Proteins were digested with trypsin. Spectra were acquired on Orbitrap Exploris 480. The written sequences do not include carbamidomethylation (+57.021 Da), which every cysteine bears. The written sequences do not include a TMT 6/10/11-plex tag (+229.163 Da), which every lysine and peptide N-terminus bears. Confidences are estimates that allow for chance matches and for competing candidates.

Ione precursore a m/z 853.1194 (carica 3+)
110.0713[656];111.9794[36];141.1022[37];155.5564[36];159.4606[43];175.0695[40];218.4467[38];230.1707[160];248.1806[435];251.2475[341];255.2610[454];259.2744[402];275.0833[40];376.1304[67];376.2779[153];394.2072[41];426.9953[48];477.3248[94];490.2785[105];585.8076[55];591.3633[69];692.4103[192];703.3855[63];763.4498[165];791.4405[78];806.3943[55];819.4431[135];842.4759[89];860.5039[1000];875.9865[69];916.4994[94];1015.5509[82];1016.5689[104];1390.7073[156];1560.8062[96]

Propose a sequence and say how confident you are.
VTSSSQPVTCNVAHPATNTK (99%)

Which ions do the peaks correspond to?
H immonium: 110.07
tag ion: 230.17
internal-CN: 275.08
internal-TCN: 376.13
y1+: 376.28
y2+: 477.32
y7-H2O++: 490.28
y3+: 591.36
y4+: 692.41
y5+: 763.45
b6+: 819.44
y6+: 860.50
b7+: 916.50
b8+: 1015.55
b11+: 1390.71
b13+: 1560.81

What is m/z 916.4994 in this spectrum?
It is b7+ at m/z 916.4994: the first 7 residues (VTSSSQP), charge 1+.